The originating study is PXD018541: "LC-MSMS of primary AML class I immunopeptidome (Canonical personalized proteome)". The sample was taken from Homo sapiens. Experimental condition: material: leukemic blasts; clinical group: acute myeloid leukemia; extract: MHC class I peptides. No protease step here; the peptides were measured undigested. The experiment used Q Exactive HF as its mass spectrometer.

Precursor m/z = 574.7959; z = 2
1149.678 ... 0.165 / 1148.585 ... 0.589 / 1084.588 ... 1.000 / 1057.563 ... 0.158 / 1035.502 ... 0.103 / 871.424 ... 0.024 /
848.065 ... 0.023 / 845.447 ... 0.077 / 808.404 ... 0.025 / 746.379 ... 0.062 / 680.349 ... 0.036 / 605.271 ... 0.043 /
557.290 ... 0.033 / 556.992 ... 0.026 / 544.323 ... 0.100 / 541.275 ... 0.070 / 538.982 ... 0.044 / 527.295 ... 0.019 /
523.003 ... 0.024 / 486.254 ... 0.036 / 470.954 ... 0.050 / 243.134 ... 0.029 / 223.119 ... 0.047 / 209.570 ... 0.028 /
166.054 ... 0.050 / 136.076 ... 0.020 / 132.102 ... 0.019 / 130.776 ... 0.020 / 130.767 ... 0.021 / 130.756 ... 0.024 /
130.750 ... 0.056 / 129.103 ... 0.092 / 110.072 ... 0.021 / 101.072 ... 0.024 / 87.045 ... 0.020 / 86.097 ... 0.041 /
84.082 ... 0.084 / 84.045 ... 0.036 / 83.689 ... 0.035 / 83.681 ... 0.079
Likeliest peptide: M[Oxidation]RVSDRQQL (highly likely)
Modifications: oxidation on M1 | Calculated monoisotopic mass: 1147.5768 Da | Precursor mass error: +0.4 ppm | Protein: Activating transcription factor 7-interacting protein 1 (ATF7IP, Q6VMQ6) | Protein positions: 18-26 | Precursor neutral mass: 1147.577 Da | Order taken from the database: M1-R2, S4-D5, R6-Q8
Identified fragments: y1 (132.102); y4 (544.323); y6 (746.379); y7 (845.447); b5 (605.271); y2-NH3 (243.134); y4-NH3 (527.295); b5-CH4SO (541.275); b7-H2O (871.424); precursor (1148.585); imm. Q-NH3 (84.045); imm. L/I (86.097); imm. Q (101.072)